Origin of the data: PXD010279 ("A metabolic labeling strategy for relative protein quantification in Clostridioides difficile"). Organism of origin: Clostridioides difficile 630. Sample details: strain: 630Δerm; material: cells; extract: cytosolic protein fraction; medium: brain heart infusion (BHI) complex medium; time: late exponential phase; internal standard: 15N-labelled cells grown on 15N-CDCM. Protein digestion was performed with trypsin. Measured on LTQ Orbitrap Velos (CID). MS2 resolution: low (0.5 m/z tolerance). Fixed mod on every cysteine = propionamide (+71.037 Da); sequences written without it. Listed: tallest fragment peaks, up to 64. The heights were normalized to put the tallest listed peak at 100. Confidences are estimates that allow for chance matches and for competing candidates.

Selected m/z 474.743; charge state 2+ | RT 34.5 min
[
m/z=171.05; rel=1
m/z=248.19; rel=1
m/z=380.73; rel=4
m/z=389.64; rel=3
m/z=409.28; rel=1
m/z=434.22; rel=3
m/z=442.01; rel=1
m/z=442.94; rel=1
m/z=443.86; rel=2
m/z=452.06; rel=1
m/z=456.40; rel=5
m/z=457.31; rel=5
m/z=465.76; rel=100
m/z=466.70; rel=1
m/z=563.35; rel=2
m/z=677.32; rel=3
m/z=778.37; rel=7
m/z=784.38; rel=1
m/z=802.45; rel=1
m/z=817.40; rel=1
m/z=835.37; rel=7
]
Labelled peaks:
y_2 +TK	248.19
y_3 +W	434.22
y_5 +NE	677.32
y_6 +T	778.37
y_6++	389.64
y_7 +G	835.37
y_6-H2O++	380.73
y_7-H2O	817.40
b_7-H2O	784.38
precursor-H2O++	465.76
Hits:
  LGTNEWTK [99%]
Formula: C42H65N11O14
Matched intensity: 86%
Protein: Transcription-repair-coupling factor (mfd, Q181A0)
Species: Clostridioides difficile
Precursor neutral mass: 947.471 Da
Stretches of unproven order: N4-E5, T7-K8